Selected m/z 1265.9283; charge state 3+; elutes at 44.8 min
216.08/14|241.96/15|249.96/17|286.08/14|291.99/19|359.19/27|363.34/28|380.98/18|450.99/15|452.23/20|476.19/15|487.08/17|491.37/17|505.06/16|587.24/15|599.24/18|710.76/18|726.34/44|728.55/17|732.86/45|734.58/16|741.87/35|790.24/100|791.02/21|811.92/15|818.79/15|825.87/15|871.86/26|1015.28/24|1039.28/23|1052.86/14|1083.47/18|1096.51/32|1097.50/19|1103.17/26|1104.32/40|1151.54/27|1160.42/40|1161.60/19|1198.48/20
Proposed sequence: AMTNLASHSTSNPTSIAQYGAIAAYNGPSEPLEEM[Oxidation]R (0.60)
Peaks accounted for: 790.24 = y6 | 1160.42 = y10 | 1103.17 = y9 | 1198.48 = b12-NH3 or y34+++ | 1161.60 = y10 iso1 | 450.99 = y3 | 286.08 = b3-H2O | 1052.86 = b21++

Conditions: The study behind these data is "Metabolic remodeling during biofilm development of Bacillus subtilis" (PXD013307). Sample species: Bacillus subtilis subsp. subtilis NCIB 3610 = ATCC 6051 = DSM 10. Sample details: strain: NCIB 3610; material: pellicle biofilm cells; time: 32 h. Digestion was done with trypsin. The experiment used HCD for fragmentation. Fragment tolerance: 0.5 m/z.